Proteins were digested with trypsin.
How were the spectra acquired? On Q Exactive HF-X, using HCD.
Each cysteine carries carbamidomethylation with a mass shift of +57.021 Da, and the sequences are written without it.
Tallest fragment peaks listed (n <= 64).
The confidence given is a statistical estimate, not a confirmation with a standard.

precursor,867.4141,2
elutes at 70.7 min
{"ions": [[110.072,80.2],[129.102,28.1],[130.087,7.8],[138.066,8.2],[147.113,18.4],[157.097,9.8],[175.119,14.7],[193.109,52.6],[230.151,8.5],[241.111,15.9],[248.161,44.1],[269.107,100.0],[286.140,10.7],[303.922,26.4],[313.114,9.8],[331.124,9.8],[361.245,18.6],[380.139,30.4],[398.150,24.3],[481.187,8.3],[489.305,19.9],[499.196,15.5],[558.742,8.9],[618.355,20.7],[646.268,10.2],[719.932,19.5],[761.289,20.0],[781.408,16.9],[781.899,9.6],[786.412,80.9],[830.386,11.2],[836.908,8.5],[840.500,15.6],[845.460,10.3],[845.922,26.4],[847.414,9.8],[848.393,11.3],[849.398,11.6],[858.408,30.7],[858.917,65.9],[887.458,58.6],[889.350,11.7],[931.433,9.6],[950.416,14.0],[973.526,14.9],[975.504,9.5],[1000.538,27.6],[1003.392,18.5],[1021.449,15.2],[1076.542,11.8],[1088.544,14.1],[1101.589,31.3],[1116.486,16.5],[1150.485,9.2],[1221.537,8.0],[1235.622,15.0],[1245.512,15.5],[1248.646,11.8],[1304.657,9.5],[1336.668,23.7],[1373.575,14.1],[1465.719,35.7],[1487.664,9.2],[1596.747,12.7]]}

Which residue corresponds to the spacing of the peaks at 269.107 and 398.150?
The spacing of 129.043 matches glutamate (E), whose residue mass is 129.043.

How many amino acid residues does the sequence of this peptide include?
14 residues long.

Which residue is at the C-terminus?
Lysine [K].

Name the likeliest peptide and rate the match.
1. HMETFDQNIEQITK, 99%

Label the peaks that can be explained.
y1 = 147.11; y2 = 248.16; y3 = 361.25; y4 = 489.31; y5 = 618.36; y7 = 845.46; y8 = 973.53; y9 = 1088.54; y10 = 1235.62; y11 = 1336.67; y12 = 1465.72; y13 = 1596.75; b2 = 269.11; b3 = 398.15; b4 = 499.20; b5 = 646.27; b6 = 761.29; b7 = 889.35; b8 = 1003.39; b9 = 1116.49; b9++ = 558.74; b10 = 1245.51; b11 = 1373.58; y1-H2O = 129.10; y1-NH3 = 130.09; y2-H2O = 230.15; b3-H2O = 380.14; b4-H2O = 481.19; a2 = 241.11; parent-H2O++ = 858.41; imm H = 110.07

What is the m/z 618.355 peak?
m/z 618.355 is identified as y5, representing the last 5 residues (EQITK), charge 1+.

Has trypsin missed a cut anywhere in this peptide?
Count: 0.

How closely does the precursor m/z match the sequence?
The expected m/z is 867.4118, making the error +2.7 ppm.